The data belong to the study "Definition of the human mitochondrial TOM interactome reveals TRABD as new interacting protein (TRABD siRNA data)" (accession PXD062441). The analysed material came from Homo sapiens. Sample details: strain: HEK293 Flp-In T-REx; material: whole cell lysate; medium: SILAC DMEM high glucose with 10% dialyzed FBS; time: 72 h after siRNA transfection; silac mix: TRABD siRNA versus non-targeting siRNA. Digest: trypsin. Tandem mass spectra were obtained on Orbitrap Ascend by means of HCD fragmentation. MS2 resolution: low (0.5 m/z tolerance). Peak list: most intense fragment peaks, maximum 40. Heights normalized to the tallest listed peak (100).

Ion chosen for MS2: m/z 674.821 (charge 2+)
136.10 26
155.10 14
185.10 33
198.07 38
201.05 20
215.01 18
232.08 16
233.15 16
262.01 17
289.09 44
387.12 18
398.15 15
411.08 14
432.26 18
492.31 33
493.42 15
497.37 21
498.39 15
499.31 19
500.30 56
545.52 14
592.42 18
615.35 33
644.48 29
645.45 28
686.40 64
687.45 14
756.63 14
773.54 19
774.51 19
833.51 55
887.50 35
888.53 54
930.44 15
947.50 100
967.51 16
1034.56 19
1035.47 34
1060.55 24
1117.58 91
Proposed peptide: AC[+57.0215]GLNFADLMAR[+10.0083]
Chance of being right: 99%
Other possibilities: none close
Modifications: carbamidomethylation on C2 and a heavy SILAC label on R12
Elemental formula: C50[13C]6H91N13[15N]4O17S2
Monoisotopic mass: 1347.6303 Da
Backbone bonds with an ion: 9 of 11
Protein: Synaptic vesicle membrane protein VAT-1 homolog (VAT1, Q99536)
Protein's organism: Homo sapiens
Neutral mass: 1347.627 Da
Assigned peaks:
y1: 185.10
b2: 232.08
b3: 289.09
y3: 387.12
b5-NH3: 499.31
y4: 500.30
y5: 615.35
y6: 686.40
y6 iso1: 687.45
y7: 833.51
y8-NH3: 930.44
y8: 947.50
y9: 1060.55
y10: 1117.58